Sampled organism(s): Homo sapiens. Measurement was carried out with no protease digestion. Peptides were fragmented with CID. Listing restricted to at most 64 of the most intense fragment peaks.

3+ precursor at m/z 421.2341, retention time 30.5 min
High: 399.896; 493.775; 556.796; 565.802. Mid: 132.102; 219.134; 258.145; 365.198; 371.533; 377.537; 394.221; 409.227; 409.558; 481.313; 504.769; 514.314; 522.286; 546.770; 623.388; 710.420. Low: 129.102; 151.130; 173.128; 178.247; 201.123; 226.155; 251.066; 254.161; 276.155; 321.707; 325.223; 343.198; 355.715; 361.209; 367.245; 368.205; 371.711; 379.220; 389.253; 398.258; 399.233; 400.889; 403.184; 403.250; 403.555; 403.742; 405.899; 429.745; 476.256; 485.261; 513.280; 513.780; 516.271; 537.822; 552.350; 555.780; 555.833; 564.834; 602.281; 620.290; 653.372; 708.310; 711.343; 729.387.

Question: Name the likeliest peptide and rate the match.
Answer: RPIFKDTQGSL (very strong)

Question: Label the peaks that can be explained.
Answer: 132.10: y1, 219.13: y2, 276.16: y3, 620.29: y6, 504.77: y9(2+), 254.16: b2, 367.25: b3, 514.31: b4, 321.71: b5(2+), 379.22: b6(2+), 429.75: b7(2+), 493.78: b8(2+), 522.29: b9(2+), 565.80: b10(2+), 201.12: y2-H2O, 258.15: y3-H2O, 602.28: y6-H2O, 485.26: b8-NH3(2+), 513.28: b9-H2O(2+), 556.80: b10-H2O(2+), 389.25: internal IFK, 513.78: b9-H2O(2+) iso1